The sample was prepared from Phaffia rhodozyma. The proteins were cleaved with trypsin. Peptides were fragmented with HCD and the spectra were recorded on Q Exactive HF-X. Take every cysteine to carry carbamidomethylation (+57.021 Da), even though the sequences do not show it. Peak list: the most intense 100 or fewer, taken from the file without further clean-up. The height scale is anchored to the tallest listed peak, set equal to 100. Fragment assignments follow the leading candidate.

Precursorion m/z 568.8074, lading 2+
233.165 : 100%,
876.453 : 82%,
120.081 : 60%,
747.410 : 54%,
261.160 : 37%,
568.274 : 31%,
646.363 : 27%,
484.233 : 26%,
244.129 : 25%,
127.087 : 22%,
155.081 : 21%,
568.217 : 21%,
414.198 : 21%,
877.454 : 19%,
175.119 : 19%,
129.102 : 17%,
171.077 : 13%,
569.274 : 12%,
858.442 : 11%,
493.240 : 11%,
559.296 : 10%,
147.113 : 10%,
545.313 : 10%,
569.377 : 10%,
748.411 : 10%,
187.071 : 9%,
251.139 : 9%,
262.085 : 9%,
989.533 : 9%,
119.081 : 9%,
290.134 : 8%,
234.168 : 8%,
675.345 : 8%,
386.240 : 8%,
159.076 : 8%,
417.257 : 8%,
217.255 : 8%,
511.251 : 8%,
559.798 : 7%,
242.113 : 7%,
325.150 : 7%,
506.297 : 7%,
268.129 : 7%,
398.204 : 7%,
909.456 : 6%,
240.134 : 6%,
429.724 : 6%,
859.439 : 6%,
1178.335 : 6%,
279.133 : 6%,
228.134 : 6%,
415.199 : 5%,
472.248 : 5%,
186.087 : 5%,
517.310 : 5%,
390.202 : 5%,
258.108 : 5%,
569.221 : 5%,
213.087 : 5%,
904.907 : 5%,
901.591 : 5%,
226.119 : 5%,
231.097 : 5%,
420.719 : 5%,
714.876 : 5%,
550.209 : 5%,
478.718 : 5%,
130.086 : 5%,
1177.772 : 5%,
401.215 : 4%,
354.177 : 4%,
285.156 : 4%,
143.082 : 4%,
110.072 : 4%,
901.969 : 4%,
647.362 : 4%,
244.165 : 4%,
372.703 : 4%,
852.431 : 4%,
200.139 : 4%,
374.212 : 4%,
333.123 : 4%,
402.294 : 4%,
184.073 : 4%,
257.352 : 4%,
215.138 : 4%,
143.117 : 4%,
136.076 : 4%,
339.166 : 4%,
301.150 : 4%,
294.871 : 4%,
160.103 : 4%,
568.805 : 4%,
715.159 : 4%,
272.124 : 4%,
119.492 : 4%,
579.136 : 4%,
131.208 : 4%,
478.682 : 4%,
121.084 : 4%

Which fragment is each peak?
120.081 imm(F)
121.084 imm(F) iso1
175.119 y1
213.087 internal ET-H2O
231.097 internal ET
233.165 a2
234.168 a2 iso1
261.160 b2
374.212 y5²⁺
390.202 b3
417.257 y2
429.724 y6-H2O²⁺
472.248 internal TQK(gg)
545.313 y3
568.805 precursor²⁺
646.363 y4
647.362 y4 iso1
747.410 y5
748.411 y5 iso1
858.442 y6-H2O
859.439 y6-H2O iso1
876.453 y6
877.454 y6 iso1
989.533 y7

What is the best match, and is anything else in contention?
FLETTQK(gg)R
P(correct): 0.99
Close rivals: nothing close

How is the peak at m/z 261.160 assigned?
The m/z 261.160 peak is b2, meaning the first 2 residues (FL), charge 1+.

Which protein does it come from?
Related to 2-hydroxy-3-oxopropionate reductase (A0A0F7SP91), residues 86 to 93.

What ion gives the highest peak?
Peak m/z 233.165 -> a2: the first 2 residues (FL), charge 1+, minus CO.